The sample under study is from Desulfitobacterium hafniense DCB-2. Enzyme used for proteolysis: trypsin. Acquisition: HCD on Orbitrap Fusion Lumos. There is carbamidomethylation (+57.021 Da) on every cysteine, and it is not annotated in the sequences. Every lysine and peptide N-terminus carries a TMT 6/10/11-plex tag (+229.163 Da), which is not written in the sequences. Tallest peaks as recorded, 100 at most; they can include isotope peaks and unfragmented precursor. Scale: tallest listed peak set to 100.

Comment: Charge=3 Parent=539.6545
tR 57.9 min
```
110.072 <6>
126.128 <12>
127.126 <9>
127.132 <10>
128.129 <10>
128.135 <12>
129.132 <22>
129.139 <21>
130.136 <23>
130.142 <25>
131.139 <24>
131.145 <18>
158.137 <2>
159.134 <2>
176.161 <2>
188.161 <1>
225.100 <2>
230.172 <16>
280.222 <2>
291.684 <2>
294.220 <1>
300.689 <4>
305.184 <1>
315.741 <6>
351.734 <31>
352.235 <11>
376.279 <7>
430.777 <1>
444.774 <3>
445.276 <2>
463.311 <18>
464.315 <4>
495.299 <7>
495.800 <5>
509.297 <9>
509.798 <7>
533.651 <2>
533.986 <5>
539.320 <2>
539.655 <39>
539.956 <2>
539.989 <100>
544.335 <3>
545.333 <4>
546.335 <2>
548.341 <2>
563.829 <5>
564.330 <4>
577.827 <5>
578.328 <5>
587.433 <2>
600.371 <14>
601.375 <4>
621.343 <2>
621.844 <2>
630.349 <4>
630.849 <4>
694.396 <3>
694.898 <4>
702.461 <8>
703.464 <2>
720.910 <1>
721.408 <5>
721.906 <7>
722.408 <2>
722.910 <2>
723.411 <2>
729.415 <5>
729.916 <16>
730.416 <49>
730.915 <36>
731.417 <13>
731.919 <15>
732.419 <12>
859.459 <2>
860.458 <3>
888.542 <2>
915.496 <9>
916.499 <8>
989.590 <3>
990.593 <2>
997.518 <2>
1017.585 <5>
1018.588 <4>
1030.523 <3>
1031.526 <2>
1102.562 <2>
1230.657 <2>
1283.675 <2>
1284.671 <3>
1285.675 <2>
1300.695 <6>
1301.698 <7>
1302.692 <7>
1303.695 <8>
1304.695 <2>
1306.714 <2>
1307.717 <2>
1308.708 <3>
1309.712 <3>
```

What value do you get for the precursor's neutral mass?
The calculation (m/z − 1.00728) × 3 returns 1615.942 Da.

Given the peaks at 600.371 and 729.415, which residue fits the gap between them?
The distance between the peaks is 129.044, which fits the residue mass of glutamate (E), 129.043.

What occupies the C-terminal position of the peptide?
Lysine, symbol K.

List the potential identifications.
KDWEHSK
Assignment confidence: 99%

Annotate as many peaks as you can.
376.279 (y1+); 463.311 (y2+); 600.371 (y3+); 300.689 (y3++); 729.415 (y4+); 915.496 (y5+); 1030.523 (y6+); 587.433 (b1+); 294.220 (b1++); 702.461 (b2+); 351.734 (b2++); 888.542 (b3+); 444.774 (b3++); 1017.585 (b4+); 509.297 (b4++); 577.827 (b5++); 621.343 (b6++); 291.684 (y3-H2O++); 989.590 (a4+); 533.651 (precursor-H2O+++); 539.655 (precursor+++); 110.072 (H immonium); 230.172 (tag ion); 126.128 (reporter); 127.126 (reporter); 127.132 (reporter); 128.129 (reporter); 128.135 (reporter); 129.132 (reporter); 129.139 (reporter); 130.136 (reporter); 130.142 (reporter); 131.139 (reporter); 131.145 (reporter); 352.235 (b2++ 13C); 445.276 (b3++ 13C); 464.315 (y2+ 13C); 509.798 (b4++ 13C); 578.328 (b5++ 13C); 601.375 (y3+ 13C); 621.844 (b6++ 13C); 703.464 (b2+ 13C); 916.499 (y5+ 13C); 990.593 (a4+ 13C); 1018.588 (b4+ 13C); 1031.526 (y6+ 13C)

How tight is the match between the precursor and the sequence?
The theoretical m/z is 539.6503, which gives an error of +7.8 ppm.

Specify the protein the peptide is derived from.
Radical SAM domain protein (Dhaf_4341, B8FUS6), residues 36 to 42.